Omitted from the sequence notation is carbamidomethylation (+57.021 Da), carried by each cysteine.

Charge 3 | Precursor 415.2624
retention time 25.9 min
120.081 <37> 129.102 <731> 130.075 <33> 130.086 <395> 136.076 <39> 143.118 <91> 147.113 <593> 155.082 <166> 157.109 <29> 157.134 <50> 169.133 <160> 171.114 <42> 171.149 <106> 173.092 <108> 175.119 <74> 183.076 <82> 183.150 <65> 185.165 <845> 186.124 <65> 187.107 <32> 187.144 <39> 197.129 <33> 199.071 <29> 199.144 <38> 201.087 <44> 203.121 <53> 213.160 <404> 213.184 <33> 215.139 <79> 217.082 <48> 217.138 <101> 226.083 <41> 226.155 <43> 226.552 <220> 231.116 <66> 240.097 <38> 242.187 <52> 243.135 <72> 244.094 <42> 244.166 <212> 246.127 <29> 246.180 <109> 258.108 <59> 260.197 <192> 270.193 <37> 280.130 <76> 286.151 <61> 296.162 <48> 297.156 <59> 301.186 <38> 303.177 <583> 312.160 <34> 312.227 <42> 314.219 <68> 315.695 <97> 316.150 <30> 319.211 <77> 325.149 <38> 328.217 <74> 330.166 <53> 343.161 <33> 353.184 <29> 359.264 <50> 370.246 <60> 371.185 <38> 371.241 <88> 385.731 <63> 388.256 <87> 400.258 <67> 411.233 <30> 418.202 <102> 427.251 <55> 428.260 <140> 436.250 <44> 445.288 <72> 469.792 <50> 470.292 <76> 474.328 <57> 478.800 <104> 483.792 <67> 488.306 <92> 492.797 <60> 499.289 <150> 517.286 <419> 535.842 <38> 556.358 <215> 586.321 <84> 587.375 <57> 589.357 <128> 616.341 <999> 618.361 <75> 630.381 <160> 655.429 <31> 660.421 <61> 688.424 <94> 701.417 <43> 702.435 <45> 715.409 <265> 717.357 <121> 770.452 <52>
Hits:
1. RITGKVDTLIK	firm, 99%
Mods: none
Molecular formula: C55H102N16O16
Share of listed intensity explained: 30%
Bonds covered: 9 of 10
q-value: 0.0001
Protein: Cell division protein FtsZ (ftsZ, H9UAH5)
Protein's organism: Fervidobacterium pennivorans
Order not shown by the fragments: R1-I2
Ion assignments: 129.102 is y1-H2O+ | 130.086 is y1-NH3+ | 147.113 is y1+ | 186.124 is b3++ | 187.144 is y3++ | 242.187 is y2-H2O+ | 260.197 is y2+ | 270.193 is b2+ | 316.150 is int(VDT) | 319.211 is b6-H2O++ | 328.217 is b6++ | 330.166 is int(DTL) | 371.241 is b3+ | 385.731 is b7++ | 400.258 is int(ITGK) | 411.233 is b4-NH3+ | 427.251 is b8-H2O++ | 428.260 is b4+ | 436.250 is b8++ | 474.328 is y4+ | 483.792 is b9-H2O++ | 492.797 is b9++ | 556.358 is b5+ | 589.357 is y5+ | 655.429 is b6+ | 688.424 is y6+ | 770.452 is b7+

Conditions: Sample origin: Fervidobacterium pennivorans DSM 9078. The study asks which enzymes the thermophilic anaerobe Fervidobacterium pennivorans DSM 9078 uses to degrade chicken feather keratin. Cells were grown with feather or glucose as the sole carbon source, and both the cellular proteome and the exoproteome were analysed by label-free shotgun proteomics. Conditions of this sample: strain: DSM 9078; genome: CP003260. The enzyme used for digestion was trypsin. Data acquired on Orbitrap Exploris 480.